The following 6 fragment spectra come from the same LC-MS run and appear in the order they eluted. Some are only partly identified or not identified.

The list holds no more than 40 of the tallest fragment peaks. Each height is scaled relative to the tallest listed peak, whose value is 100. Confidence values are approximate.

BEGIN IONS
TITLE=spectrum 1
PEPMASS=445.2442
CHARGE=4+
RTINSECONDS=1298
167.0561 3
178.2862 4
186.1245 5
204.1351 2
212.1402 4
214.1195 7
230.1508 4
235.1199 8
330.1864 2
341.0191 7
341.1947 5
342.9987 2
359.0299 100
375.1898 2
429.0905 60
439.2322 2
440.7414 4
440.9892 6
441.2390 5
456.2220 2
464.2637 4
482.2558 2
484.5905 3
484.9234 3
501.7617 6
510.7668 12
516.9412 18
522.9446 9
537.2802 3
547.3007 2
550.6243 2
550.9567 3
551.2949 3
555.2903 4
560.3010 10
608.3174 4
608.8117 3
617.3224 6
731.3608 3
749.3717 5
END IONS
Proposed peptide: no peptide assigned

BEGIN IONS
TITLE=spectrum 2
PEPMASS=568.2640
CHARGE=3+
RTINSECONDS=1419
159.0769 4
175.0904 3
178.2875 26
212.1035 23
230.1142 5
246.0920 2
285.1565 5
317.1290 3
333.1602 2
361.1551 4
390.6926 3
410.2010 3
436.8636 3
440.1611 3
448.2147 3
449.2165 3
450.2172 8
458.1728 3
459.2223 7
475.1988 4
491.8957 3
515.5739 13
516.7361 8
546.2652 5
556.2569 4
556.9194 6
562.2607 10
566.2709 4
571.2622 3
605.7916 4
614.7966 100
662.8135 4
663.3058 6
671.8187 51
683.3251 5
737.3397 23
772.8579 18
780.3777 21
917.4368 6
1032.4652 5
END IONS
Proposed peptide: GTAMNPVDHPHGGGE[Methyl]GR, probability 0.80 / another sequence or form, probability 0.20
Peak annotations: 546.27 y6, 683.33 y7, 780.38 y8, 390.69 y8(2+), 917.44 y9, 459.22 y9(2+), 1032.47 y10, 516.74 y10(2+), 566.27 y11(2+), 614.80 y12(2+), 671.82 y13(2+), 737.34 y14(2+), 491.90 y14(3+), 772.86 y15(2+), 515.57 y15(3+), 159.08 b2, 230.11 b3, 361.16 b4, 475.20 b5, 333.16 y7-H2O(2+), 450.22 y9-H2O(2+), 605.79 y12-H2O(2+), 662.81 y13-H2O(2+), 663.31 y13-NH3(2+), 212.10 b3-H2O, 458.17 b5-NH3, 562.26 prec-H2O(3+), 246.09 internal-MN, 317.13 internal-AMN, 449.22 internal-PVDH

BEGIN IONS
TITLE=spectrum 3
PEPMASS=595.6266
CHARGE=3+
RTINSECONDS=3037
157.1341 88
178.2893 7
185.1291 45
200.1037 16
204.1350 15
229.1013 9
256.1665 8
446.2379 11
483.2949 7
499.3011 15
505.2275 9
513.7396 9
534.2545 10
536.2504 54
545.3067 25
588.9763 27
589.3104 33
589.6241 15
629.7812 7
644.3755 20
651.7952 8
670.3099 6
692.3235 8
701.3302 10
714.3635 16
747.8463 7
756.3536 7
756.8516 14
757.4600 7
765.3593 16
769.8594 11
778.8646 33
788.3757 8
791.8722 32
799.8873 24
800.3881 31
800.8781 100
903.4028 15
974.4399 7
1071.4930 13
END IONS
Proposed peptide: QAMIAAGAPADC[Carbamidomethyl]EPQVR, probability 0.75 / another sequence or form, probability 0.25
Peak annotations: 499.30 y4, 788.38 y6, 903.40 y7, 974.44 y8, 1071.49 y9, 536.25 y9(2+), 200.10 b2, 714.36 b8

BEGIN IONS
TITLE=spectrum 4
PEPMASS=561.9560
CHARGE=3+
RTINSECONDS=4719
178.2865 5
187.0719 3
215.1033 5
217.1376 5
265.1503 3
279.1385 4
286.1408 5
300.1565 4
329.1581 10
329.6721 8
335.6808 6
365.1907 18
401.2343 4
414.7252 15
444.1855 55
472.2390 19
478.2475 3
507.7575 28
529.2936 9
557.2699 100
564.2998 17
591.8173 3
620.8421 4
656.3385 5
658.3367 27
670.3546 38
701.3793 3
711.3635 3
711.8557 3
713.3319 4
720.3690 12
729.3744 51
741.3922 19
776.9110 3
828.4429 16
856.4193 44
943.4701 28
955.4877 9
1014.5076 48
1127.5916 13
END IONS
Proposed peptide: RMLQEAVDALLDN[Ammonia-loss]GR, probability 0.70 / another sequence or form, probability 0.30
Peak annotations: 329.16 y3, 444.19 y4, 557.27 y5, 279.14 y5(2+), 670.35 y6, 335.68 y6(2+), 741.39 y7, 856.42 y8, 955.49 y9, 478.25 y9(2+), 401.23 b3, 529.29 b4, 265.15 b4(2+), 658.34 b5, 329.67 b5(2+), 729.37 b6, 365.19 b6(2+), 828.44 b7, 414.73 b7(2+), 943.47 b8, 472.24 b8(2+), 1014.51 b9, 507.76 b9(2+), 1127.59 b10, 564.30 b10(2+), 620.84 b11(2+), 711.36 b6-H2O, 701.38 a6, 187.07 internal-DA, 215.10 internal-VD, 286.14 internal-AVD, 300.16 internal-EAV

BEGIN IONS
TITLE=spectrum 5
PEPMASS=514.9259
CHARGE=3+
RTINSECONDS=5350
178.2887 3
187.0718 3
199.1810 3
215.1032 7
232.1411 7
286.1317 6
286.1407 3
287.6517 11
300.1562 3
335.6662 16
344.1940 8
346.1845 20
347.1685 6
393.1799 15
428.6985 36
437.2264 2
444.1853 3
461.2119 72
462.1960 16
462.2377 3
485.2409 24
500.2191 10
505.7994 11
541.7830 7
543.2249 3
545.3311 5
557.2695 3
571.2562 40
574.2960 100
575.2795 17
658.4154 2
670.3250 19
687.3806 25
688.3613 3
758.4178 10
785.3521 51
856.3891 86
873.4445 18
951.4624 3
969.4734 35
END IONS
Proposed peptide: M[Oxidation]LQE[Dehydrated]AVDALLDNGR, probability 0.85 / another sequence or form, probability 0.15
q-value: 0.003
From protein: DNA-directed RNA polymerase subunit beta' (rpoC, P0A8T8)
Taxon: Escherichia coli
Residues whose order the peaks leave open: M1-E4, G13-R14
Peak annotations: 232.14 y2, 346.18 y3, 461.21 y4, 574.30 y5, 287.65 y5(2+), 687.38 y6, 344.19 y6(2+), 758.42 y7, 873.44 y8, 437.23 y8(2+), 500.22 b4, 571.26 b5, 670.33 b6, 785.35 b7, 856.39 b8, 969.47 b9, 444.19 y4-NH3, 557.27 y5-NH3, 951.46 b9-H2O, 187.07 internal-DA, 215.10 internal-VD, 286.14 internal-AVD, 300.16 internal-DAL

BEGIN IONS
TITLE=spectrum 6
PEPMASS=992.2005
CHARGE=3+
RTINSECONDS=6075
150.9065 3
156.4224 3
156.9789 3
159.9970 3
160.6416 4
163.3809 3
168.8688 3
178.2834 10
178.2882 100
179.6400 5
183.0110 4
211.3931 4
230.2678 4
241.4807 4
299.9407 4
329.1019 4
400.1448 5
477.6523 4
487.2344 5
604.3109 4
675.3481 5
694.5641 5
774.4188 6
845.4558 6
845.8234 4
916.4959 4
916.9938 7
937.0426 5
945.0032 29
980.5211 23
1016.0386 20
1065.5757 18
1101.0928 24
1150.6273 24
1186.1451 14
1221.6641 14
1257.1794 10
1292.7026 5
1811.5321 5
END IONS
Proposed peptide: FGVSAAAAVAVAAGPVEAAEE[Methyl]KTEFDVILK, probability 0.10 / FGVSAAAAVAVAAGPVEAAEEKTE[Methyl]FDVILK, probability 0.10 / FGVSAAAAVAVAAGPVEAAEEKTEFD[Methyl]VILK, probability 0.05 / another sequence or form, probability 0.75
The doubt is over which residue is modified.
Peak annotations for the first candidate: 916.50 y16(2+), 945.00 y17(2+), 980.52 y18(2+), 1016.04 y19(2+), 1065.58 y20(2+), 1101.09 y21(2+), 1150.63 y22(2+), 1186.15 y23(2+), 1221.66 y24(2+), 1257.18 y25(2+), 1292.70 y26(2+), 604.31 b7, 675.35 b8, 774.42 b9, 845.46 b10, 916.99 y16(2+) M+1

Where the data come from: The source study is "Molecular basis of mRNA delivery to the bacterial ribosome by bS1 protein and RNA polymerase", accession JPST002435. Biological source: Escherichia coli. The study examines how the 30S ribosomal subunit is recruited to mRNAs by ribosomal protein bS1 and RNA polymerase, combining cryo-EM, single-molecule fluorescence and whole-cell cross-linking mass spectrometry. These runs are peptide size-exclusion fractions of one cross-linked E. coli sample enriched by RNA polymerase (RpoB) pull-down, each injected once or twice. Sample conditions: fraction: peptide SEC fraction 10. The digesting enzyme was trypsin. Note that the data were acquired on Orbitrap Fusion Lumos with HCD fragmentation.